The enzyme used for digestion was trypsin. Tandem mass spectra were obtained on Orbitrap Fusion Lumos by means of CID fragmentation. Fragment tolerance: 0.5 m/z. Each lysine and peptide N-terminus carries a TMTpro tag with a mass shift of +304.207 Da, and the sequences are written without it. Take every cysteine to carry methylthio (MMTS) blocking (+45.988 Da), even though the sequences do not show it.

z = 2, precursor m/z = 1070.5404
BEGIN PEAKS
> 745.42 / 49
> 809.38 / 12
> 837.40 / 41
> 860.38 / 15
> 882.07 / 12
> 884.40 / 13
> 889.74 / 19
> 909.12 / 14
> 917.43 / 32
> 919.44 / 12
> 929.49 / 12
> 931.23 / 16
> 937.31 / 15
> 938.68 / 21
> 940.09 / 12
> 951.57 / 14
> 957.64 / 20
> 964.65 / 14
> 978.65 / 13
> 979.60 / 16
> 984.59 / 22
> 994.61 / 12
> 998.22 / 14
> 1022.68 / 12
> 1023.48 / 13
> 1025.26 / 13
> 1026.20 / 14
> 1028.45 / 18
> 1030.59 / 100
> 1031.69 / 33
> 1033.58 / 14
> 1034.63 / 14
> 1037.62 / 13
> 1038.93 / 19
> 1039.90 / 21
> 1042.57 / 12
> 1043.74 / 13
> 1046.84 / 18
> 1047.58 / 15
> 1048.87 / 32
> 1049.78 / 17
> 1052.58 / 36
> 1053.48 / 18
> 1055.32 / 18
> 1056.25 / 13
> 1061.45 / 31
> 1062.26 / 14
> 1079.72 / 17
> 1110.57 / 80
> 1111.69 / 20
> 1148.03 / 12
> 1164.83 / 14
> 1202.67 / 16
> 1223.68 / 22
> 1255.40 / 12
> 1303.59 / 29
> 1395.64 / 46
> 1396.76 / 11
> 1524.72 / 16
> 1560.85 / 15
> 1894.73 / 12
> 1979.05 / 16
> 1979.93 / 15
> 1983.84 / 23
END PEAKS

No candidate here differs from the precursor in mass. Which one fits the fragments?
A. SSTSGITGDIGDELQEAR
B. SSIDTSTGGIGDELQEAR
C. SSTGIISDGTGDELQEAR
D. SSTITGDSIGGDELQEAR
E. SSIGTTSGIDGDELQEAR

A

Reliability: almost certain
Annotated peaks:
m/z 745.42: y6
m/z 809.38: a6
m/z 837.40: b6
m/z 860.38: y7
m/z 917.43: y8
m/z 1030.59: y9
m/z 1031.69: y9 M+1
m/z 1061.45: p-H2O++
m/z 1110.57: b9
m/z 1111.69: b9 M+1
m/z 1202.67: y11
m/z 1223.68: b10
m/z 1303.59: y12
m/z 1395.64: b12
m/z 1396.76: b12 M+1
m/z 1524.72: b13
m/z 1560.85: y15